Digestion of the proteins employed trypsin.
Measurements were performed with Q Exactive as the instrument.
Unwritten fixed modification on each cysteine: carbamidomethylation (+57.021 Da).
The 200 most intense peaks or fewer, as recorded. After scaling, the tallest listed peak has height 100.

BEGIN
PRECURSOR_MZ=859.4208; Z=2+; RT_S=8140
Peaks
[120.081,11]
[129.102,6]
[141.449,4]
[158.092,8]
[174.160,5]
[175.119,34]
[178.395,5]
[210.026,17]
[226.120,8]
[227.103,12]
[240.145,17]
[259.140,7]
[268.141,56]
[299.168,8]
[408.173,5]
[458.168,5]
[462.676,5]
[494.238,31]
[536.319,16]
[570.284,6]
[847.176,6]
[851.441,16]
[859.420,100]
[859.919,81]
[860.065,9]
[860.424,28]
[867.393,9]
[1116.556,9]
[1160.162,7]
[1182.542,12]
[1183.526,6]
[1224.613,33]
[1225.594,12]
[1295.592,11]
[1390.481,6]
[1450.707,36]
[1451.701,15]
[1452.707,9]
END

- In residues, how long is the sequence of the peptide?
  It has 13 residues.

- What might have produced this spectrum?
  1) (pyro)-QRPEPFEWELFTR 99%

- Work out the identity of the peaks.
  175.12: y1 +R, 536.32: y4 +LFT, 851.44: y6 +WE, 1224.61: y9 +PFE, 1450.71: y11 +PE, 268.14: b2 +(pyro)-QR, 494.24: b4 +PE, 867.39: b7 +PFE, 1182.54: b9 +WE, 1295.59: b10 +L, 158.09: y1-NH3, 259.14: y2-NH3, 240.15: a2, 859.42: precursor^2, 227.10: internal PE, 120.08: immonium F, 859.92: precursor^2 M+1, 860.42: precursor^2 M+2, 1451.70: y11 M+1, 1452.71: y11 M+2

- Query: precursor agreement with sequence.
  The theoretical value, m/z 859.4203, yields a relative error of +0.6 ppm.

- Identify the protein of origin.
  Uncharacterized protein (LtaPh_2719700, A0A640KKQ5, Leishmania tarentolae), residues 570 to 582.

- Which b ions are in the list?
  b2, b4, b7, b9 and b10.

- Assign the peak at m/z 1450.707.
  Peak m/z 1450.707 -> y11: the last 11 residues (PEPFEWELFTR), charge 1+.